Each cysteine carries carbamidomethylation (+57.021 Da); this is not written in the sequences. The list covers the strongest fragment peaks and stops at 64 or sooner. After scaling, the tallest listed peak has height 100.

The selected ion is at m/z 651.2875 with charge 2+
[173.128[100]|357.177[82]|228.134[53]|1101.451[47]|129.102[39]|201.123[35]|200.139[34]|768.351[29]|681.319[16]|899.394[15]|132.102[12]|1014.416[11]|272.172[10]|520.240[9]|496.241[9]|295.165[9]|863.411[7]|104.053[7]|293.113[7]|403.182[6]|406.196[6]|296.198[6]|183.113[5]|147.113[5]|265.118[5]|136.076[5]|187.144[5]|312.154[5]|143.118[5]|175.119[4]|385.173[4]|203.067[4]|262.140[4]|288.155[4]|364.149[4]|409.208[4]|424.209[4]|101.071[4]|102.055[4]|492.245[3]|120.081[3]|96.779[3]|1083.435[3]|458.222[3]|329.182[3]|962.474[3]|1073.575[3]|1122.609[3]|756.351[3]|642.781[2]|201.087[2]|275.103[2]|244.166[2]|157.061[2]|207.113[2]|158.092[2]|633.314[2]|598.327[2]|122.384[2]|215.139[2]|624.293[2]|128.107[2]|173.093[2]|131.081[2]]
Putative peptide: SLSDMSGQSFDK, 0.99
Mods: none
Calculated mass: 1300.5605 Da
Intensity explained: 52%
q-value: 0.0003
Observed mass: 1300.560 Da
Order not fixed by the main ion series: S1-L2
Fragment ions: immonium Q 101.071, immonium M 104.053, immonium F 120.081, y1-H2O 129.102, y1 147.113, a2 173.128, b2-H2O 183.113, b2 201.123, SD internal 203.067, y2 262.140, b3 288.155, b4-H2O 385.173, b4 403.182, y3 409.208, y4 496.241, y5 624.293, y6 681.319, y7 768.351, y8 899.394, y9 1014.416, y10-H2O 1083.435, y10 1101.451

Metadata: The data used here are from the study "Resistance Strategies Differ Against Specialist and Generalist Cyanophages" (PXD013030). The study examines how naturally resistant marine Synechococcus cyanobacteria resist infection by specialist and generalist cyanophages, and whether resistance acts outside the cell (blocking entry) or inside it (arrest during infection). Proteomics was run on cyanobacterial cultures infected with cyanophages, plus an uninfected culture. Conditions of this sample: organism: Synechococcus; treatment: cyanophage infection. The digestion used trypsin. Mass spectrometer Q Exactive, fragmentation HCD.